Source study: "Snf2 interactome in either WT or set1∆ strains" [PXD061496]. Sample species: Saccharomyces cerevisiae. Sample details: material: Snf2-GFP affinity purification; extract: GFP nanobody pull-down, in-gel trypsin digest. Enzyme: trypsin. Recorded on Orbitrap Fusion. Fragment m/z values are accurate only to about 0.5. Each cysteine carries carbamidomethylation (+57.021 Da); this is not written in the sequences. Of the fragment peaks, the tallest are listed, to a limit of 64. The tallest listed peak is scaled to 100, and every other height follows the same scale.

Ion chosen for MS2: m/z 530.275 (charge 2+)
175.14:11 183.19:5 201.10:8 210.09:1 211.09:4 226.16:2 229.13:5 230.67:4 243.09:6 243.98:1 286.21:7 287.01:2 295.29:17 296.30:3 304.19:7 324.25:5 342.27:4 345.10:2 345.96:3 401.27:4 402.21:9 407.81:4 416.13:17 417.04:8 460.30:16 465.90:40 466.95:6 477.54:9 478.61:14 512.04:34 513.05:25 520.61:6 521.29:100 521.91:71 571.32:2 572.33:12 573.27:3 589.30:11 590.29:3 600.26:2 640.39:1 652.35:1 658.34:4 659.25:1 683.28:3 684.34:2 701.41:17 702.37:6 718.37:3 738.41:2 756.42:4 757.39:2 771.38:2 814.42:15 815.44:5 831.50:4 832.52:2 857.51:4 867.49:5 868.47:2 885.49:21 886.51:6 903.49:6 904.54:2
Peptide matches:
- EVLEERER (prob. 0.99)
PTMs: none | Elemental formula: C43H74N14O17 | Monoisotopic mass: 1058.5356 Da | Explained intensity: 58% | Backbone bonds with an ion: 7 of 7 | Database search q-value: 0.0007 | Species: Saccharomyces cerevisiae | Measured neutral mass: 1058.535 Da | Residues whose order the peaks leave open: none
Identified fragments: y1 175.14, y2 304.19, y3 460.30, y4 589.30, y4^2+ 295.29, y5 718.37, y6 831.50, y6^2+ 416.13, y7^2+ 465.90, b2 229.13, b3 342.27, b6 756.42, b7 885.49, y4-18 571.32, y5-17 701.41, y6-17 814.42, b2-18 211.09, b3-18 324.25, b6-18 738.41, b7-18 867.49, a2 201.10, a7 857.51, y4-17 or a5 572.33, prec-18^2+ 521.29, y4 M+1 590.29, y5-17 M+1 702.37, b6 M+1 757.39, y6-17 M+1 815.44, y6 M+1 832.52, b7 M+1 886.51